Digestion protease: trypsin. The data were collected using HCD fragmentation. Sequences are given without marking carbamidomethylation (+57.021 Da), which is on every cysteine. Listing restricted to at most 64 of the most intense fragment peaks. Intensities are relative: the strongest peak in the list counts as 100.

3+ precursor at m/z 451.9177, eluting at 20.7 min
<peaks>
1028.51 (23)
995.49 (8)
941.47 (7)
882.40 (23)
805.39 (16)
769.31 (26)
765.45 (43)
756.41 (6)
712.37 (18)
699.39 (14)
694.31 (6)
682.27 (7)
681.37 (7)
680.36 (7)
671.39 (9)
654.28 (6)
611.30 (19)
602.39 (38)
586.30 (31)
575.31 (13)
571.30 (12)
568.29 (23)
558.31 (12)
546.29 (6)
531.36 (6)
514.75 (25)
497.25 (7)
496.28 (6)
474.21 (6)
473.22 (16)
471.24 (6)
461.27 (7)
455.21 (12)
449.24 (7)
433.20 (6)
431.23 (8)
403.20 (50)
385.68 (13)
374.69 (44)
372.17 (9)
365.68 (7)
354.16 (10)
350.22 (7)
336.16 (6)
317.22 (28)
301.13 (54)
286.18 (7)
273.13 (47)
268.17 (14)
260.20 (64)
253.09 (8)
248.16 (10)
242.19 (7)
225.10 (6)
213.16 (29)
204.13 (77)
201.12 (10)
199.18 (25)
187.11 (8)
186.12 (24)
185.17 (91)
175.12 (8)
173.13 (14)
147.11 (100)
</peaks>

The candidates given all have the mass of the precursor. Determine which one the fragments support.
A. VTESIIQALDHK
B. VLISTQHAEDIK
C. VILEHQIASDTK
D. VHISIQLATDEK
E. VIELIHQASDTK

B
Totals of matched b and y ions: 2 for A, 10 for B, 7 for C, 2 for D and 5 for E.

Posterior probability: 99%
Assignments: 147.11: y_1, 260.20: y_2, 575.31: y_5, 712.37: y_6, 941.47: y_8, 471.24: y_8^2, 1028.51: y_9, 514.75: y_9^2, 571.30: y_10^2, 213.16: b_2, 242.19: y_2-H2O, 185.17: a_2